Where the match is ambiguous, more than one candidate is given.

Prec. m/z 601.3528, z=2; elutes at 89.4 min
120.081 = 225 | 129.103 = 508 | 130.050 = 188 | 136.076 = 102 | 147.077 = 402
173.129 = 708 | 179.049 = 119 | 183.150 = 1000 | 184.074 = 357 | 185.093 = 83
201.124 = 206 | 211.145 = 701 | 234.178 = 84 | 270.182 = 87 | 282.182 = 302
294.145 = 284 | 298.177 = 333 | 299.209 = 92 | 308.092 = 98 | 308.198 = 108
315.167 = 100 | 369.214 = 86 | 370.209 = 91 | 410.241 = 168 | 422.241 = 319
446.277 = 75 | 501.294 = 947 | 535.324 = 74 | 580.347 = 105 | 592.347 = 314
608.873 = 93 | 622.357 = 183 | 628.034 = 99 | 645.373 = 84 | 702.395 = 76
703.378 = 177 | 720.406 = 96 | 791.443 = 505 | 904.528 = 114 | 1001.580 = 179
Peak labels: 147.077 y1, 294.145 y2, 422.241 y3, 535.324 y4, 592.347 y5, 720.406 y6, 791.443 y7, 904.528 y8, 1001.580 y9, 501.294 y9++, 201.124 b2, 298.177 b3, 130.050 y1-NH3, 703.378 y6-NH3, 173.129 a2, 270.182 a3, 183.150 internal-LP-CO, 211.145 internal-LP, 282.182 internal-PLA, 299.209 internal-GIK, 370.209 internal-LAQG, 410.241 internal-PLAQ, 446.277 internal-GIKF, 580.347 internal-PLAQGI, 120.081 imm. F
Rank 1: SLPLAQGIKFQ
Match confidence: very strong, 99%
Next best: none close
Monoisotopic mass: 1200.6867 Da | Precursor mass error: +3.6 ppm | Intensity explained: 78% | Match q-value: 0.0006 | Taxon: Mus musculus

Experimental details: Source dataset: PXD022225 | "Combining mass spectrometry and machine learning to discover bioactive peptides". Organism(s): Mus musculus. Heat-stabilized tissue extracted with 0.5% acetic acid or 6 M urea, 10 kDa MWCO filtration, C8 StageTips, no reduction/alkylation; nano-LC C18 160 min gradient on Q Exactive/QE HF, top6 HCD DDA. No protease step here; the peptides were measured undigested. The method of fragmentation was HCD.